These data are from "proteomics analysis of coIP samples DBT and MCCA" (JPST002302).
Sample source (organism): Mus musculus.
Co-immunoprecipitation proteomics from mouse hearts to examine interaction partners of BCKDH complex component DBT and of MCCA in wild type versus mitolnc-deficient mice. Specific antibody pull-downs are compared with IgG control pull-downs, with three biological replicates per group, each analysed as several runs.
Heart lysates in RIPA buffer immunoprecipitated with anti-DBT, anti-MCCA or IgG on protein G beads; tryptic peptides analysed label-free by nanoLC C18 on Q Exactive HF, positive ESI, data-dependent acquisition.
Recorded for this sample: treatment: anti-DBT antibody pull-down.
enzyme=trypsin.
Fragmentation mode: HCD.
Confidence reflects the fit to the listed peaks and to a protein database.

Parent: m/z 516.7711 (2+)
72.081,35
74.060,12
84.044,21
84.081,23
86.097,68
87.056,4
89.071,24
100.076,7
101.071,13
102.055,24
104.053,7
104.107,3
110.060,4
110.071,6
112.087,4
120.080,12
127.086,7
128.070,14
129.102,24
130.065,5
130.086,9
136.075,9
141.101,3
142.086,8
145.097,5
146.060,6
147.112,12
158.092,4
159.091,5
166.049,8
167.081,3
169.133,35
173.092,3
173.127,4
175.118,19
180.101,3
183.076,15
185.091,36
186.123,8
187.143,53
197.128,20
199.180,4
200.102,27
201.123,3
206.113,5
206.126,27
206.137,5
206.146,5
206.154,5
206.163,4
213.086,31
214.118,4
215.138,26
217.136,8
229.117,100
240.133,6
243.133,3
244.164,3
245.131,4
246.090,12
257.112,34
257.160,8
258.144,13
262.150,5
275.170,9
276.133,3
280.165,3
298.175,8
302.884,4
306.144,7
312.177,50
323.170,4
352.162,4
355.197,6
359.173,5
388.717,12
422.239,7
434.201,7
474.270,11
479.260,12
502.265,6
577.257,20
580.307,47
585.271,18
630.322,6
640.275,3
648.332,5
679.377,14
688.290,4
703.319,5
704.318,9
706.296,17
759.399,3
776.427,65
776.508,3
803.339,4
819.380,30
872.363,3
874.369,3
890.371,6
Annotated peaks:
m/z 72.081: immonium V
m/z 74.060: immonium T
m/z 84.044: immonium E-H2O
m/z 84.081: immonium K-NH3
m/z 100.076: a1
m/z 101.071: immonium Q
m/z 102.055: immonium E
m/z 120.080: immonium F
m/z 128.070: b1
m/z 129.102: y1-H2O
m/z 130.086: y1-NH3
m/z 147.112: y1
m/z 229.117: a2
m/z 240.133: y4²⁺
m/z 257.112: b2
m/z 257.160: y2-H2O
m/z 258.144: y2-NH3
m/z 275.170: y2
m/z 280.165: int. PVT-H2O
m/z 298.175: int. PVT
m/z 306.144: int. TGF
m/z 355.197: int. PVTG
m/z 388.717: y7²⁺
m/z 422.239: y3
m/z 434.201: int. TGFQ
m/z 479.260: y4
m/z 502.265: int. PVTGF
m/z 580.307: y5
m/z 630.322: int. PVTGFQ
m/z 679.377: y6
m/z 759.399: y7-NH3
m/z 776.427: y7
Ranked matches:
#1 (+26)-TEPVTGFQK (prob. 0.85)
#2 something unlisted (prob. 0.15)
Modified residues: an acetaldehyde adduct on the N-terminus
Calculated mass: 1031.5288 Da
Precursor error: -1.1 ppm
Share of listed intensity explained: 43%
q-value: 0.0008
Protein: Lipoamide acyltransferase component of branched-chain alpha-keto acid dehydrogenase complex, mitochondrial (Dbt, P53395)
Location: 253-261
Species: Mus musculus